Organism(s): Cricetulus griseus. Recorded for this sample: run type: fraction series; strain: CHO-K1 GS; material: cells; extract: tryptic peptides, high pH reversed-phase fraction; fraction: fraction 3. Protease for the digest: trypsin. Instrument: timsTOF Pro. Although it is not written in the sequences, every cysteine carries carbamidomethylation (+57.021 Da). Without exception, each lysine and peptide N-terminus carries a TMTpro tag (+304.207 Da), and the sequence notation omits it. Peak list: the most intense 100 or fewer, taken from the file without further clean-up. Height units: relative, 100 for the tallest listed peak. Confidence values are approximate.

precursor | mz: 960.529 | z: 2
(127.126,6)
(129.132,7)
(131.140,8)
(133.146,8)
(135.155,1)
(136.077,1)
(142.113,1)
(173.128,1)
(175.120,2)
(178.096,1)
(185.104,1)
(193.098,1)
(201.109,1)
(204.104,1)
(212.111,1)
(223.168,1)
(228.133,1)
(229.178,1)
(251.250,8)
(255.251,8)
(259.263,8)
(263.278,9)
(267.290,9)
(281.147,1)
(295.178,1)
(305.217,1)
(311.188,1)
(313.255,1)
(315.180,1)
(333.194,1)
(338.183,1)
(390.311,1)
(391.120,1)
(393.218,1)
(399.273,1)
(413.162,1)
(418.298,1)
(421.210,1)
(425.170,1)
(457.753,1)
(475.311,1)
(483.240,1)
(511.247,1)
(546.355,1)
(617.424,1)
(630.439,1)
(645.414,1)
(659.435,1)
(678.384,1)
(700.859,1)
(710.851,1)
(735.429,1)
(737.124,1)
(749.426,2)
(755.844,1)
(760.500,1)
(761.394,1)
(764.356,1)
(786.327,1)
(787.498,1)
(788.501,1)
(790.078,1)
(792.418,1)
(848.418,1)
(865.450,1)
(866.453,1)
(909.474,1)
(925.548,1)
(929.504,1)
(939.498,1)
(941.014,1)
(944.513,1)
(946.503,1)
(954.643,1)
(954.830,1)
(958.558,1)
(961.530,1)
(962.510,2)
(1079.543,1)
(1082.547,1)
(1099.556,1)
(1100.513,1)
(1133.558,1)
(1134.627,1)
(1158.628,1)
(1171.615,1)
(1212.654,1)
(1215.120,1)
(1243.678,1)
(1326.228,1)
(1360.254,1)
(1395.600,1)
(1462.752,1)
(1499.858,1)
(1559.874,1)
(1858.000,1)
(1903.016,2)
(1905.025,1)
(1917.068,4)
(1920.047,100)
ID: LGALQGDPDALNLYR - about even
Annotation: 127.126 reporter, 129.132 reporter, 131.140 reporter, 133.146 reporter, 135.155 reporter, 136.077 imm(Y), 175.120 y1, 305.217 whole tag, 338.183 y2, 390.311 a1, 418.298 b1, 475.311 b2, 546.355 b3, 659.435 b4, 678.384 y5, 749.426 y6, 787.498 b5, 788.501 b5 isotope, 1133.558 y10, 1171.615 b9, 1920.047 parent